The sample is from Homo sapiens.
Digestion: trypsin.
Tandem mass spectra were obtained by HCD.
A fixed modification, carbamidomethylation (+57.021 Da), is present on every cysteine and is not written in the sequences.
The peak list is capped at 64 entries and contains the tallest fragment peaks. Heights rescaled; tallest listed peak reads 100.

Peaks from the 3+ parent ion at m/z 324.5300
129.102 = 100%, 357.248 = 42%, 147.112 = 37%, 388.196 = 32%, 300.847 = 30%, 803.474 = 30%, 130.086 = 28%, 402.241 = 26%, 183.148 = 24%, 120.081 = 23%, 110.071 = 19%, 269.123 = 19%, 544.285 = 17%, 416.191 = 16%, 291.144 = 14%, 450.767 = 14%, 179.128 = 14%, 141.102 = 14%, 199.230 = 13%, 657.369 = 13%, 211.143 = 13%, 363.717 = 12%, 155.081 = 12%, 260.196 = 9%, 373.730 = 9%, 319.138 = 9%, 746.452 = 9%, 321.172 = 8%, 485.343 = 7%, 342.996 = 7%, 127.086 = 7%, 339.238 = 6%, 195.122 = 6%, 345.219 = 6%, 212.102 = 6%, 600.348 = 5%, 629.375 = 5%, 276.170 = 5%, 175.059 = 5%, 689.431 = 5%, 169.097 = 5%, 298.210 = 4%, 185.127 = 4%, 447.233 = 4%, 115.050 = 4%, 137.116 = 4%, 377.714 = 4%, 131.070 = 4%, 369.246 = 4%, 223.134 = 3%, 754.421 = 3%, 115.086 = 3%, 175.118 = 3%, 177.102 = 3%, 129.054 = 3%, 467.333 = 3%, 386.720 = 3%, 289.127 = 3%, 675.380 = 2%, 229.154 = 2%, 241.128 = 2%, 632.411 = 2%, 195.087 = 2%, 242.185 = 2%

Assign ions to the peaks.
y1 +K 147.112; y2 +I 260.196; y3 +P 357.248; y3++ 179.128; y4 +K 485.343; y5 +F 632.411; y6 +G 689.431; y6++ 345.219; y7 +G 746.452; y7++ 373.730; y8 +G 803.474; y8++ 402.241; y9++ +P 450.767; y9+++ 300.847; b2 +AP 169.097; y1-H2O 129.102; y1-NH3 130.086; y2-H2O 242.185; y3-H2O 339.238; y4-H2O 467.333; a2 141.102; internal PGG 212.102; internal PGGG 269.123; internal GGGF 319.138; internal PGGGF 416.191; internal PGGGFK 544.285; Imm-F 120.081

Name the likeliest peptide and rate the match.
1. APGGGFKPIK	0.90